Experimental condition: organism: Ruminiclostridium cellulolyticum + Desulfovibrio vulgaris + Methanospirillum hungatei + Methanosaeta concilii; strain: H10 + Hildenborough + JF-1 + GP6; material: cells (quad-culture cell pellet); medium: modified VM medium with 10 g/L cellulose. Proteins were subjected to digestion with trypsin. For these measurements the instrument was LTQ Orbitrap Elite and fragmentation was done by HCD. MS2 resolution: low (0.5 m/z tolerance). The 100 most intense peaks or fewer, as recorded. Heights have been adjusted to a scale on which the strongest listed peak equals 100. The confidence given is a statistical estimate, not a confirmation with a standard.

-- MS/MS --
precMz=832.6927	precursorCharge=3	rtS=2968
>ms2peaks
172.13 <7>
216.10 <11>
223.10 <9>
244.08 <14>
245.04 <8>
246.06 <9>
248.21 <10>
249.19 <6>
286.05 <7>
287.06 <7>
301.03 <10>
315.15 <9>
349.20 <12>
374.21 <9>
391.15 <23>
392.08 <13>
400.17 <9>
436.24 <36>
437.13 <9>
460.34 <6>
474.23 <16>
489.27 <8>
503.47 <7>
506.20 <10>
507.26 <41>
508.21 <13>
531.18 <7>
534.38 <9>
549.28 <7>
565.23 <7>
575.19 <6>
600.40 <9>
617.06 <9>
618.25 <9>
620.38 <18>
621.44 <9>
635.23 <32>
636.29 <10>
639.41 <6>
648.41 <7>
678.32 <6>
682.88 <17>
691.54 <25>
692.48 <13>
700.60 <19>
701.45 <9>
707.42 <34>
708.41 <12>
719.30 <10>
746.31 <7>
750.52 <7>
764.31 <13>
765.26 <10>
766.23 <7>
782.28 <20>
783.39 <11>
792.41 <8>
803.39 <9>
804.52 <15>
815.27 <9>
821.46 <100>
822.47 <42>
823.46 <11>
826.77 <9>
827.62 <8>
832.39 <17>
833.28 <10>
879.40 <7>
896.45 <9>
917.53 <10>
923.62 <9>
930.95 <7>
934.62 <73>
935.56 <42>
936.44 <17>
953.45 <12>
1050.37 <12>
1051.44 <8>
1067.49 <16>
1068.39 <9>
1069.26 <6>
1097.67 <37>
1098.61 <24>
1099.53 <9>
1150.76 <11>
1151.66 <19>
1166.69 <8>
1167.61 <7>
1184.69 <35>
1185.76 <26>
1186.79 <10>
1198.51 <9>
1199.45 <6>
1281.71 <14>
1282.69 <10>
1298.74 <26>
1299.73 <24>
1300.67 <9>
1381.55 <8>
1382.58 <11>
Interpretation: NEM(ox)DEFNGNMNSYLNSLASTTK 0.99
Modified residues: oxidation on M3
Chemical formula: C102H158N28O41S2
Error: -0.7 ppm
Explained intensity: 65%
Bond coverage: 19 of 21
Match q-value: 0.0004
Protein: PpiC-type peptidyl-prolyl cis-trans isomerase (Ccel_0751, B8I7X2)
Location: 115-136
Order taken from the database: N1-E2, T21-K22
Annotation:
ion	m/z
y2 +TK	248.21
y3 +T	349.20
y4 +S	436.24
y5 +A	507.26
y6 +L	620.38
y7 +S	707.42
y8 +N	821.46
y9 +L	934.62
y10 +Y	1097.67
y10(2+)	549.28
y11 +S	1184.69
y12 +N	1298.74
b2 +NE	244.08
b3 +M(ox)	391.15
b4 +D	506.20
b5 +E	635.23
b6 +F	782.28
b7 +N	896.45
b8 +G	953.45
b9 +N	1067.49
b10 +M	1198.51
b12(2+) +NS	700.60
y5-18	489.27
y9-17	917.53
y12-17	1281.71
b6-18	764.31
b7-17	879.40
b9-17	1050.37
b12-18	1381.55
a2	216.10
b21-18(2+) or y11-18	1166.69
prec-18(3+)	826.77
y4 iso1	437.13
y5 iso1	508.21
y6 iso1	621.44
b5 iso1	636.29
y7 iso1	708.41
b6 iso1	783.39
y8 iso1	822.47
y9 iso1	935.56
b9-17 iso1	1051.44
b9 iso1	1068.39
y10 iso1	1098.61
y11 iso1	1185.76
b10 iso1	1199.45
y12-17 iso1	1282.69
y12 iso1	1299.73